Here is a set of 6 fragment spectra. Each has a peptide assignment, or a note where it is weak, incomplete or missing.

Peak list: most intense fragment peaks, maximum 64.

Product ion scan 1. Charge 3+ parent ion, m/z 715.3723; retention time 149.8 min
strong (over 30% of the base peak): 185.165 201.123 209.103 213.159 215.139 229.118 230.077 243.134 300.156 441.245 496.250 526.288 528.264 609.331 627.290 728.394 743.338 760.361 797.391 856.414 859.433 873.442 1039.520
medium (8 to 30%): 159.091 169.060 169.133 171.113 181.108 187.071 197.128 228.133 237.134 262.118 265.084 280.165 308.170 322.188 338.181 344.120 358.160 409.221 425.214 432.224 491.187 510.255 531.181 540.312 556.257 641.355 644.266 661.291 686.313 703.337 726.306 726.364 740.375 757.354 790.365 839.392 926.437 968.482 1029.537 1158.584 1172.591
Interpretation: VINDNFGIIEGLMSTVHAIT, probability 99%
Assignments: 185.165 is a2, 441.245 is y4, 300.156 is int(IEG), 856.414 is b8-17, 743.338 is b7-17, 873.442 is b8, 728.394 is y7, 213.159 is b2, 760.361 is b7, 859.433 is y8, 215.139 is y2-18, 425.214 is int(STVH), 641.355 is y6, 1172.591 is b11, 344.120 is int(NDN), 491.187 is int(NDNF), 322.188 is int(HAI), 1158.584 is y11, 409.221 is int(TVHA), 308.170 is int(VHA), 686.313 is b6-17, 338.181 is int(TVH), 1029.537 is y10, 540.312 is y5, 432.224 is int(NFGI), 703.337 is b6

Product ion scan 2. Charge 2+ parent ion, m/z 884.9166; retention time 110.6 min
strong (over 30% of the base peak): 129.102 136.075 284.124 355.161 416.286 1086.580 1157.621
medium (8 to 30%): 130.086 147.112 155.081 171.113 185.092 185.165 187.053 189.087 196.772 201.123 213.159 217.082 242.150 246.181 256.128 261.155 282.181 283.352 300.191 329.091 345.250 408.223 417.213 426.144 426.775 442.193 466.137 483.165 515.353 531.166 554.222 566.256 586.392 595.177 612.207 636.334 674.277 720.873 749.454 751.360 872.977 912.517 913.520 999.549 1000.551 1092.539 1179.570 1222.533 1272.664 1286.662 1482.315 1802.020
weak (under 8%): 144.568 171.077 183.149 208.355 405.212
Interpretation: C(cam)AN(-nh3)PGEASSYYAVAVVK, probability 75%; or other, probability 25%
Assignments: 284.124 is int(PGE), 1157.621 is y11, 1086.580 is y10, 355.161 is int(PGEA), 416.286 is y4, 129.102 is y1-18, 136.075 is Y immonium, 329.091 is b3, 147.112 is y1, 130.086 is y1-17, 1000.551 is y9 13C, 483.165 is b5, 999.549 is y9, 246.181 is y2, 426.144 is b4, 586.392 is y6, 749.454 is y7, 345.250 is y3, 515.353 is y5, 612.207 is b6, 720.873 is y14(2+), 1286.662 is y12, 912.517 is y8, 595.177 is b6-17, 442.193 is int(PGEAS), 466.137 is b5-17, 242.150 is int(AVA), 405.212 is int(YAVA)

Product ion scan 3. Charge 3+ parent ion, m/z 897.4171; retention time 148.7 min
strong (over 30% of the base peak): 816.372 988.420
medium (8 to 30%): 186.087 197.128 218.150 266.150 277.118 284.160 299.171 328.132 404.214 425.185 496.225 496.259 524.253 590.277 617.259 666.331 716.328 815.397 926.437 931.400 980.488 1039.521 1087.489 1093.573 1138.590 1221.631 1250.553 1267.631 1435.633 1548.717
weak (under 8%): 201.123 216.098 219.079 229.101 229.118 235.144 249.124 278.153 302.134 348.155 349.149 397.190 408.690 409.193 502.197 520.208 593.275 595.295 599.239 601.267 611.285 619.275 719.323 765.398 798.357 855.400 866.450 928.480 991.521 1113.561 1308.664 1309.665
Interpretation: C(pyrocam)IAPVSMSDVVLGQYVGDPEGEGEAK, probability 70%; or other, probability 30%
Assignments: 816.372 is y8, 988.420 is y10, 1087.489 is y11, 590.277 is y6, 1250.553 is y12, 815.397 is y16-18(2+), 266.150 is int(PVS-18), 524.253 is b5, 617.259 is int(PVSMSD), 1435.633 is y14, 284.160 is int(PVS), 404.214 is y4, 425.185 is b4, 299.171 is int(LGQ), 931.400 is y9, 186.087 is int(GQ), 496.259 is a5, 197.128 is int(PV), 1548.717 is y15, 218.150 is y2, 328.132 is b3, 593.275 is b6-18, 302.134 is int(SDV), 397.190 is a4, 349.149 is int(GQY), 229.101 is a2, 611.285 is b6, 798.357 is y8-18, 219.079 is int(SM), 408.690 is y8(2+), 201.123 is y2-17, 719.323 is y7

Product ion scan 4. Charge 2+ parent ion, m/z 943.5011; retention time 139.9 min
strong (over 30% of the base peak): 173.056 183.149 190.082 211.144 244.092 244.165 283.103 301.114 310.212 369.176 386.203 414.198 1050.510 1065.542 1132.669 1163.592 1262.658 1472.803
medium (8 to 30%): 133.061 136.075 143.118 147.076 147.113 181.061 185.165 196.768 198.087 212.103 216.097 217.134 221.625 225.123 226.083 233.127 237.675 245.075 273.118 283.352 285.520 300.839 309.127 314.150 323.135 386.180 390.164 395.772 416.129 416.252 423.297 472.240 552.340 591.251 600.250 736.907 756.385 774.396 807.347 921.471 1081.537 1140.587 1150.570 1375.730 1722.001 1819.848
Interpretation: GN(deam)QLPLVIEFTEQTAPK, probability 98%
Assignments: 1472.803 is y13, 301.114 is b3, 1163.592 is y10, 310.212 is int(PLV), 386.203 is a4, 1050.510 is y9, 1262.658 is y11, 244.165 is y2, 283.103 is b3-18, 414.198 is b4, 173.056 is b2, 921.471 is y8, 774.396 is y7, 1375.730 is y12, 147.113 is y1, 423.297 is int(LPLV), 273.118 is a3, 756.385 is y7-18, 416.252 is y4, 552.340 is int(PLVIE), 736.907 is y13(2+)

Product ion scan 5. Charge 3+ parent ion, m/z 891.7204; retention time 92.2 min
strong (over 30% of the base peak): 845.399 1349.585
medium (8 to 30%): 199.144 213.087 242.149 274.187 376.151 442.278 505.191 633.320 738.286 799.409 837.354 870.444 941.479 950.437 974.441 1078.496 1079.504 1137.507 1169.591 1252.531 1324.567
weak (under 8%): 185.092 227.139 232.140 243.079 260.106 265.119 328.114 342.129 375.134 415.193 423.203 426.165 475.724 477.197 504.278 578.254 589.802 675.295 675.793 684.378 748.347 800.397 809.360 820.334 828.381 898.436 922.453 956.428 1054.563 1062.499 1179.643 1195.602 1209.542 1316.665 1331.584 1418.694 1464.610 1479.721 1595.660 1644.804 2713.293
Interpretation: KN(deam)GNYC(cam)VLQMDPDYEPDETEVR, probability 80%; or KNGN(deam)YC(cam)VLQMDPDYEPDETEVR, probability 15%
Assignments (top candidate): 845.399 is y7, 1349.585 is y11, 213.087 is int(DP), 1324.567 is b11, 633.320 is y5, 837.354 is b7, 1137.507 is y9, 974.441 is y8, 950.437 is b8, 274.187 is y2, 1079.504 is b9 13C, 1078.496 is b9, 242.149 is int(LQ), 505.191 is int(PDYE), 738.286 is b6, 376.151 is int(PDY), 1252.531 is y10, 504.278 is y4, 748.347 is y6, 423.203 is y7(2+), 1464.610 is y12, 375.134 is int(QMD), 260.106 is int(C(cam)V), 185.092 is int(DP-28), 328.114 is int(DPD), 1595.660 is y13, 809.360 is a7, 675.793 is y11(2+) 13C, 828.381 is y7-17, 578.254 is b5, 675.295 is y11(2+), 415.193 is b4, 475.724 is b8(2+), 1209.542 is b10, 956.428 is y8-18, 820.334 is b7-17, 342.129 is int(EPD), 1331.584 is y11-18

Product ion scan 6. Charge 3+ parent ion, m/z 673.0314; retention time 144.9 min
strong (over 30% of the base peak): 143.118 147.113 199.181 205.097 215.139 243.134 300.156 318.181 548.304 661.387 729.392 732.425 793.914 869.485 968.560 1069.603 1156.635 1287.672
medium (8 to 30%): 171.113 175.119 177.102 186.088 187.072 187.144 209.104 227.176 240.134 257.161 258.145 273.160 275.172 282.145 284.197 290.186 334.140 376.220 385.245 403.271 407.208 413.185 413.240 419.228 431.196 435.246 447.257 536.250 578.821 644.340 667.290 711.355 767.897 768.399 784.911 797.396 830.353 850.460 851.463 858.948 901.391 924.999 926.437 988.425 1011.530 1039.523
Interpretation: FGIIEGLMSTVHAITATQK, probability 99%
Assignments: 318.181 is b3, 869.485 is y8, 205.097 is b2, 300.156 is int(IEG), 732.425 is y7, 1156.635 is y11, 548.304 is y5, 215.139 is int(IT), 793.914 is y15(2+), 199.181 is int(II-28), 729.392 is y14(2+), 1287.672 is y12, 661.387 is y6, 147.113 is y1, 143.118 is int(GI-28), 1069.603 is y10, 968.560 is y9, 243.134 is int(IE), 187.072 is int(EG), 177.102 is a2, 376.220 is y3, 258.145 is y2-17, 209.104 is int(HA), 644.340 is y12(2+), 275.172 is y2, 850.460 is y16(2+), 227.176 is int(II), 171.113 is int(GI), 257.161 is y2-18, 447.257 is y4, 435.246 is y8(2+), 784.911 is y15-18(2+), 413.240 is int(GIIE), 282.145 is int(IEG-18), 290.186 is a3, 187.144 is int(IT-28), 284.197 is int(GII), 431.196 is int(EGLM), 578.821 is y11(2+)

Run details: This one is from Dicentrarchus labrax. Enzyme used for proteolysis: trypsin. Acquisition instrument: Q Exactive.